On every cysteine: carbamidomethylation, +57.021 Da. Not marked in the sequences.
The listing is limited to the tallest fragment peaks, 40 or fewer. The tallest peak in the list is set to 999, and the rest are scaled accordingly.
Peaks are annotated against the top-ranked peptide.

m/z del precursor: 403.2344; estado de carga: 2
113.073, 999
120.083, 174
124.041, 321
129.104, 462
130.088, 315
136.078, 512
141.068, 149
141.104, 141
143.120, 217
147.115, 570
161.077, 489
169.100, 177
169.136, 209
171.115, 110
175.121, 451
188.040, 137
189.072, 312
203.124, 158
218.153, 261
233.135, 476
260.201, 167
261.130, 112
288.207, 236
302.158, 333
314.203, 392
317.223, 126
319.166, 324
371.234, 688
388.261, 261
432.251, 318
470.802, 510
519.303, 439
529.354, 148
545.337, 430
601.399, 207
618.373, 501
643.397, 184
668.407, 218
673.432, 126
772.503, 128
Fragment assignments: y1 +K (147.12); y3 +GD (319.17); y4 +L (432.25); y5 +I (545.34); b2 +M[+15.9949]I (261.13); y1-H2O (129.10); y1-NH3 (130.09); a2 (233.14); precursor-CH4SO^2+ (371.23)
Proposed sequence: M[+15.9949]IILGDK [0.98]
Molecular formula: C35H64N8O11S
Calculated mass: 804.4415 Da
Matched intensity: 30%
Bonds covered: 4 of 6
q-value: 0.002
Source protein: Helix-turn-helix transcriptional regulator (CKN69_05805, A0A2R8A313)
Taxon: Carnobacterium divergens
Likely interfering peptide: GMVMAVAK [z=2] - b2 (189.07); y2 (218.15); y3 (317.22); y4 (388.26); y5 (519.30); y6 (618.37)

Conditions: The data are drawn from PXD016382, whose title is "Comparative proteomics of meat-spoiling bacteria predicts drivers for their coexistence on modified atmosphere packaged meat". Sample details: material: bacterial cells; medium: meat simulation medium; time: exponential growth phase. Proteins were cut into peptides with trypsin. Fragmentation: HCD; instrument: Q Exactive HF-X.